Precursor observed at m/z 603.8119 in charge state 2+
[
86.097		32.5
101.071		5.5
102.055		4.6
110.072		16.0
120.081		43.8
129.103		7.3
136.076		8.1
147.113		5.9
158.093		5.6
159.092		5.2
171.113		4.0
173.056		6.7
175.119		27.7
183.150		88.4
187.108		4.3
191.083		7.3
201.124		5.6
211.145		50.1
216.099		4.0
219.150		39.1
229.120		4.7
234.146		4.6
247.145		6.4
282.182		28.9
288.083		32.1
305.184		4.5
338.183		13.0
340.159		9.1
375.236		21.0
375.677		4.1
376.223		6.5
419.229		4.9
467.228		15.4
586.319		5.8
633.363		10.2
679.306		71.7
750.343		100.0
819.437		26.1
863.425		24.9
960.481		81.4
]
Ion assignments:
  86.097 imm L/I
  102.055 imm E
  120.081 imm F
  136.076 imm Y
  158.093 y1-NH3
  175.119 y1
  183.150 int(PI-CO)
  211.145 int(PI)
  219.150 a2
  247.145 b2
  282.182 int(PIA)
  338.183 y2
  340.159 y5(2+)
  375.677 y6(2+)
  467.228 y3
  679.306 y5
  750.343 y6
  863.425 y7
  960.481 y8
Possible sequences: {"FVPIAPDEYR": 0.99}
Modified residues: none
Calculated monoisotopic mass: 1205.6081 Da
Backbone bonds with an ion: 7 of 9
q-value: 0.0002
Protein: Pyruvate dehydrogenase E1 component (aceE1, A0ABY3Z6V9)
Organism: Streptomyces rimosus
Observed mass: 1205.609 Da

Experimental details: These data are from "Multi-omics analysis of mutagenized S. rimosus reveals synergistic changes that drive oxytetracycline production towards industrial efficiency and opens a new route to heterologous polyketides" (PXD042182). Sample: Streptomyces rimosus subsp. rimosus. Sample details: material: cells. Proteolysis was carried out with trypsin. MS used: Q Exactive HF. These are deconvoluted peaks, so an ion of higher charge, the precursor included, can appear at its 1+ m/z.